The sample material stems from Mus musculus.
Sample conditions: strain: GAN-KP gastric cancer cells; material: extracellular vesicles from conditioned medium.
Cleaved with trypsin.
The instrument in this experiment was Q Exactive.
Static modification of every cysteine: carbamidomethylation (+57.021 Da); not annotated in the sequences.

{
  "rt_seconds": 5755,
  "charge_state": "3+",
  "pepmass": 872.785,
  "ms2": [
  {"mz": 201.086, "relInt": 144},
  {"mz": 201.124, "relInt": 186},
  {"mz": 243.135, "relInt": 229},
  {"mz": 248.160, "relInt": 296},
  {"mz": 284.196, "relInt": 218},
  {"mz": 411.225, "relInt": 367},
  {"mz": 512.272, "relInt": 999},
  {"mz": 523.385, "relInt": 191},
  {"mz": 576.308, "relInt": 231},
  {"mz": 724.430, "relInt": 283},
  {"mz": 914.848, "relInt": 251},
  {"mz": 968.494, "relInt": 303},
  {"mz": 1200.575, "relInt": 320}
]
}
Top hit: GILEYLTVAEVVETMEDLVTYTK (prob. 90%)
PTMs: none
Molecular formula: C118H190N24O40S
Calculated monoisotopic mass: 2615.3292 Da
Explained intensity: 89%
Bond coverage: 8 of 22
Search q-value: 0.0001
Organism: Mus musculus
Precursor neutral mass: 2615.333 Da
Residues the ladder does not order: G1-L3, E4-Y5, L6-E13, T14-M15, E16-D17, L18-V19, T22-K23
Marked peaks:
201.09 → internal AE
201.12 → internal TV
243.14 → internal LE
248.16 → y2
284.20 → b3
411.23 → y3
512.27 → y4
576.31 → b5
724.43 → y6
968.49 → y8
1200.58 → y10